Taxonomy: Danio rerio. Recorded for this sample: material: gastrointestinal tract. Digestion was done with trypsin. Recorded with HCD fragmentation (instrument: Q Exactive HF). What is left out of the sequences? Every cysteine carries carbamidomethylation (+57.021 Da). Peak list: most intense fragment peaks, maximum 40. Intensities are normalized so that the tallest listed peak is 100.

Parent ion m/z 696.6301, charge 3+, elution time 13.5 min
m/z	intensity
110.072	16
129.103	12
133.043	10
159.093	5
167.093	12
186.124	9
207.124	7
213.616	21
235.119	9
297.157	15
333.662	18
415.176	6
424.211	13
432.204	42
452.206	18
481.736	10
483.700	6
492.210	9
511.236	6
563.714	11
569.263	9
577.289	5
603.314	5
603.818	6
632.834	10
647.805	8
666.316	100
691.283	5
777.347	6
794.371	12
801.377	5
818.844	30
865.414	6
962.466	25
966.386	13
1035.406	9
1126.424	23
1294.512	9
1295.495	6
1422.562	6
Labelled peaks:
| m/z | ion |
|---|---|
| 432.204 | y3 +PCR |
| 569.263 | y4 +H |
| 666.316 | y5 +P |
| 333.662 | y5^2 |
| 794.371 | y6 +Q |
| 865.414 | y7 +A |
| 962.466 | y8 +P |
| 481.736 | y8^2 |
| 818.844 | y13^2 |
| 452.206 | b4 |
| 966.386 | b8 |
| 483.700 | b8^2 |
| 1126.424 | b9 +C |
| 563.714 | b9^2 |
| 1294.512 | b11 +PA |
| 1422.562 | b12 +Q |
| 415.176 | y3-17 |
| 777.347 | y6-17 |
| 691.283 | b6-18 |
| 424.211 | a4 |
| 207.124 | internal HP-28 |
| 235.119 | internal HP |
| 297.157 | internal PAQ |
| 110.072 | imm H |
| 133.043 | imm C(cam) |
| 159.093 | imm W |
Sequences that fit:
  AWGHPCEQCPAQPHPCR | 99%
Chemical formula: C87H126N30O25S3
Theoretical neutral mass: 2086.8673 Da
Bonds covered: 8 of 16
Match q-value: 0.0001
Source protein: Fibrillin-1 (fbn1, A0AC58HW06)
Position in protein: 229-245
Protein's organism: Danio rerio
Observed mass: 2086.868 Da
Order not shown by the fragments: A1-H4, P5-Q8, P15-R17